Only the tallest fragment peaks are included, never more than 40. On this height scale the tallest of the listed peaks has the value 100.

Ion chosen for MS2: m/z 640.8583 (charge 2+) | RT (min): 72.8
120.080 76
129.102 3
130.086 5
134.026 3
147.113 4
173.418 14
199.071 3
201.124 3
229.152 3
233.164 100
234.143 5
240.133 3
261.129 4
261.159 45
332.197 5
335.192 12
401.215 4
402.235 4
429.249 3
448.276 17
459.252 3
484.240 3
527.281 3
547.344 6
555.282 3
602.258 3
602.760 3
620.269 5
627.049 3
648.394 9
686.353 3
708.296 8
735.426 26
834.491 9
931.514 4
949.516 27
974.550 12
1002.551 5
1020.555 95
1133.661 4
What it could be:
  FLAS[+27.9949]VSTVLTSK, probability 45%
  FIAS[+27.9949]VSTVLTSK, probability 45%
I/L variants: identical fragment masses.
Measured neutral mass: 1279.702 Da
Labelled peaks (first sequence): a2 233.164 | y10 1020.555 | F immonium 120.080 | b2 261.159 | y9 949.516 | y7 735.426 | y4 448.276 | y3 335.192 | y6 648.394 | y8 834.491 | y5 547.344 | y2 234.143 | y10-H2O 1002.551 | b3 332.197 | y1-NH3 130.086 | y1 147.113 | y9-H2O 931.514 | internal-TV 201.124 | y1-H2O 129.102

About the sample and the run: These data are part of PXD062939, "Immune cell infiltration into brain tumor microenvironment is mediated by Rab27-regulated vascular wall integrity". Sample species: Mus musculus. The sample: genotype: Rab27a/b double heterozygous; time: 3 months of age. The protein sample was treated with trypsin for digestion. MS/MS acquired on Orbitrap Fusion.